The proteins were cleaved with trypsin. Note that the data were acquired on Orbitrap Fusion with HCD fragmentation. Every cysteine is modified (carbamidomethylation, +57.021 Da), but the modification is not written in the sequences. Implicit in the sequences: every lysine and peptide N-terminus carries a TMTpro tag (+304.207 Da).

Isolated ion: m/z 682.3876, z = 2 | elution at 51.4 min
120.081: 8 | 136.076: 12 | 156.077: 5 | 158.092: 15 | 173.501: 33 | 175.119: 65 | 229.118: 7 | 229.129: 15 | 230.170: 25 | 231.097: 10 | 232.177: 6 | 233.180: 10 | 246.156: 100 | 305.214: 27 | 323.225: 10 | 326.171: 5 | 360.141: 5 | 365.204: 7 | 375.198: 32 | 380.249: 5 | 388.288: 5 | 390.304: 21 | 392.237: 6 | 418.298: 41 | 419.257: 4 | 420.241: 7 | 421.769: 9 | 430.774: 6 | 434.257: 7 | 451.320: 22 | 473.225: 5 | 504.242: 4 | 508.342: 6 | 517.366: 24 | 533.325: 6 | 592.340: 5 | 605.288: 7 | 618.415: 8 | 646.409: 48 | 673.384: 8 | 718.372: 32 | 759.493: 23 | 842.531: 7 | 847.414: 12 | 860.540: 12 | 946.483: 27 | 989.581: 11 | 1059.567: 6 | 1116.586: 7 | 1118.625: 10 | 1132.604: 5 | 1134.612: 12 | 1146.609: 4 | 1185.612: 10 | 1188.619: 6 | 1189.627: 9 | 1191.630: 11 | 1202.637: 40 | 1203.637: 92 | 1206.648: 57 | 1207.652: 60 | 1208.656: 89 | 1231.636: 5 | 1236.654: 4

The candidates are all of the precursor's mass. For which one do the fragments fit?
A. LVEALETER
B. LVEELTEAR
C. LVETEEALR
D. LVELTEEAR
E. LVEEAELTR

D, that is, LVELTEEAR. Matches among the b and y ions: 7 for A, 11 for B, 7 for C, 15 for D and 7 for E.

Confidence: 90%
Peaks accounted for:
175.119	y1
246.156	y2
375.198	y3
504.242	y4
605.288	y5
718.372	y6
847.414	y7
946.483	y8
418.298	b1
517.366	b2
646.409	b3
759.493	b4
860.540	b5
989.581	b6
1118.625	b7
158.092	y1-NH3
229.129	y2-NH3
842.531	b5-H2O
390.304	a1
618.415	a3
673.384	parent-H2O++
229.118	internal-VE
231.097	internal-TE
360.141	internal-TEE
473.225	internal-ELTE
305.214	tag ion